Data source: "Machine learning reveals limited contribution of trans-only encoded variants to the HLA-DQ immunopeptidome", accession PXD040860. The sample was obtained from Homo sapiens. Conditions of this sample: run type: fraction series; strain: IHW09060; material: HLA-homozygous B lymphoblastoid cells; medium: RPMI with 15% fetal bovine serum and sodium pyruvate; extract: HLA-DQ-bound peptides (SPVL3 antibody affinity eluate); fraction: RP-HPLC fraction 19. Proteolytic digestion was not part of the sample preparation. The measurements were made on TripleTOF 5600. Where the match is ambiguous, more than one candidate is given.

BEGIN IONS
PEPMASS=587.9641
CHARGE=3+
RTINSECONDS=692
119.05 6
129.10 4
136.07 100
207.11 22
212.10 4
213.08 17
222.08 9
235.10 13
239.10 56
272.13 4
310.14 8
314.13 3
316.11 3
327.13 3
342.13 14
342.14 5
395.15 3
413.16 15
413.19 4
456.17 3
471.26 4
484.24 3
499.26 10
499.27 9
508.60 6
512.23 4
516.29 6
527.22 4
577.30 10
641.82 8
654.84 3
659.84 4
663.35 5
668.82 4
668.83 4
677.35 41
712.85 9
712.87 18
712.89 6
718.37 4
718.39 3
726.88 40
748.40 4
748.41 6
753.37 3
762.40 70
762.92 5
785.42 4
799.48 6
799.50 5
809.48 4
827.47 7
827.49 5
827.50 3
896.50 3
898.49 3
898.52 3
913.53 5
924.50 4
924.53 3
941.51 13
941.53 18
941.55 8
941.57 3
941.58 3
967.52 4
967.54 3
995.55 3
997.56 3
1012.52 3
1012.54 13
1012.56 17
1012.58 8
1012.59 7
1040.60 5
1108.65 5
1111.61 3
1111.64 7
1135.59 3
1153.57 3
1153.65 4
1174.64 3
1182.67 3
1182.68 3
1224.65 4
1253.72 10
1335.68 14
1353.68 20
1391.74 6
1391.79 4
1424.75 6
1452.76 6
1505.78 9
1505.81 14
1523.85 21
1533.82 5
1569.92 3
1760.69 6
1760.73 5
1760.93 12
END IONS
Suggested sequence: RDLNKSINPDEAVAYG
Confidence: confident, 99%
Formula: C75H120N22O27; Calculated mass: 1760.8693 Da; Mass error: +0.6 ppm; Explained intensity: 60%; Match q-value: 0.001; Order taken from the database: R1-D2, L3-N4, K5-I7, P9-D10, Y15-G16
Assignments: 136.07 -> immonium Y; 762.40 -> b(14)²⁺; 239.10 -> y(2); 677.35 -> b(12)²⁺; 726.88 -> b(13)²⁺; 207.11 -> internal-AY-CO; 1353.68 -> b(12); 213.08 -> internal-PD; 413.16 -> internal-PDEA; 342.13 -> internal-PDE; 1335.68 -> b(12)-H2O; 941.51 -> b(8); 235.10 -> internal-AY; 577.30 -> b(10)²⁺; 499.26 -> b(4); 1505.78 -> b(14)-H2O; 641.82 -> b(11)²⁺; 310.14 -> y(3); 827.47 -> b(7); 1424.75 -> a(13); 799.48 -> a(7); 1452.76 -> b(13); 913.53 -> a(8); 212.10 -> internal-NP; 668.83 -> b(12)-NH3²⁺; 512.23 -> internal-PDEAV; 809.48 -> b(7)-H2O; 718.37 -> b(13)-NH3²⁺; 924.50 -> b(8)-NH3; 471.26 -> b(8)²⁺; 272.13 -> b(2); 1135.59 -> b(10)-H2O; 456.17 -> internal-NPDE; 316.11 -> internal-DEA; 753.37 -> b(14)-H2O²⁺; 327.13 -> internal-NPD; 1153.57 -> b(10)